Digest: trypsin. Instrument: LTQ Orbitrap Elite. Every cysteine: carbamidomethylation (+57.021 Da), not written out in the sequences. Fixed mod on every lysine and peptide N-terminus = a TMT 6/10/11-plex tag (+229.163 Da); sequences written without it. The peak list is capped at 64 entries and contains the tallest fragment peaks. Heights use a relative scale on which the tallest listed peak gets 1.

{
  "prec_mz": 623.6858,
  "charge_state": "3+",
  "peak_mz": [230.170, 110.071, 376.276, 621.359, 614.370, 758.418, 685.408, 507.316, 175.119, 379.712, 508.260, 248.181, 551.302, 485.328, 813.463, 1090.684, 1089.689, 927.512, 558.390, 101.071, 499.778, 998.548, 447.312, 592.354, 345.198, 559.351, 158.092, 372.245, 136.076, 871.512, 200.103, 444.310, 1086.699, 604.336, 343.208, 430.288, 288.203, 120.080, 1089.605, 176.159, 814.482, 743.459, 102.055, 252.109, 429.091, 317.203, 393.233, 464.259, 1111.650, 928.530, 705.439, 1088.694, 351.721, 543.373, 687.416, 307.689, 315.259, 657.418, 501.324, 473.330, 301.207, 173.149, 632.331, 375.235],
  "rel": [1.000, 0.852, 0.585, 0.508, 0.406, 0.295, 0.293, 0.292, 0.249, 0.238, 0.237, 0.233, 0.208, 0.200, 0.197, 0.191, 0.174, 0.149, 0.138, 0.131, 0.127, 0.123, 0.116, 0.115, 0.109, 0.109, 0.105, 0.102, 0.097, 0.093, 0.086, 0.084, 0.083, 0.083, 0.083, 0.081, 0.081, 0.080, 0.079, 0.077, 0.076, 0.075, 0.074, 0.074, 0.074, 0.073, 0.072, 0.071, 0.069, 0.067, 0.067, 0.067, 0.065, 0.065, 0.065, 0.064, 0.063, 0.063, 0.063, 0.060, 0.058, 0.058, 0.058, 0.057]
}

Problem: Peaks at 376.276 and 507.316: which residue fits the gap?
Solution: The match is methionine (M): gap 131.040, residue mass 131.040.

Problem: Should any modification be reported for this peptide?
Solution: No reportable modification.

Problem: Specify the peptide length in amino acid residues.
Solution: 13 residues in total.

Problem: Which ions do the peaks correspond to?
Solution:
m/z 376.276: y1 +K
m/z 507.316: y2 +M
m/z 621.359: y3 +N
m/z 758.418: y4 +H
m/z 379.712: y4++
m/z 301.207: b1 +A
m/z 372.245: b2 +A
m/z 485.328: b3 +L
m/z 614.370: b4 +E
m/z 685.408: b5 +A
m/z 813.463: b6 +Q
m/z 927.512: b7 +N
m/z 998.548: b8 +A
m/z 604.336: y3-NH3
m/z 657.418: a5
m/z 200.103: internal AQ
m/z 252.109: internal HN
m/z 101.071: immonium Q
m/z 102.055: immonium E
m/z 110.071: immonium H
m/z 230.170: tag ion

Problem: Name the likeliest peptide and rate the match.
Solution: AALEAQNALHNMK (prob. 0.99)

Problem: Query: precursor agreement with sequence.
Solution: m/z (calc) = 623.6854; error = +0.6 ppm.

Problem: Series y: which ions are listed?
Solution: y1, y2, y3 and y4.

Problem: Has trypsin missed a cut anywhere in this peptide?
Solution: None were missed.